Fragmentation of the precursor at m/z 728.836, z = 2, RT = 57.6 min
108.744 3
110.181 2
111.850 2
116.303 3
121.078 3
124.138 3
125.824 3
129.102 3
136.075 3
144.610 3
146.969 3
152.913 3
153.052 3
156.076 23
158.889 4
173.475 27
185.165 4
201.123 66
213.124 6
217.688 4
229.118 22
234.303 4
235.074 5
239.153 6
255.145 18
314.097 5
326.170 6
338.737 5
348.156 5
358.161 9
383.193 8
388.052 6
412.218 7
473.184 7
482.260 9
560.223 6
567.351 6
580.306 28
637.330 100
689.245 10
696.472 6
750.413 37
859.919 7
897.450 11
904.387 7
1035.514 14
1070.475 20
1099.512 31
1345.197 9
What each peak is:
m/z 156.076: y1
m/z 201.123: a2
m/z 229.118: b2
m/z 235.074: internal SM(+15.99)
m/z 255.145: y2
m/z 326.170: internal PEV
m/z 348.156: internal SM(+15.99)I
m/z 358.161: b3
m/z 383.193: internal GPEV
m/z 473.184: b4
m/z 560.223: b5
m/z 580.306: y5
m/z 637.330: y6
m/z 689.245: b6-H2O
m/z 750.413: y7
m/z 897.450: y8
m/z 1035.514: y10-CH4SO
m/z 1099.512: y10
Candidate: DLEDSM(+15.99)IGPEVVH (near certain)
Modified residues: oxidation on M6
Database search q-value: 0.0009
From protein: Syndecan-4 (SDC4, P31431)

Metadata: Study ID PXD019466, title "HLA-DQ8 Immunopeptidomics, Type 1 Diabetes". Species sampled: Homo sapiens. Take into account that no protease digestion was applied to these peptides. Tandem mass spectra were obtained on Orbitrap Fusion.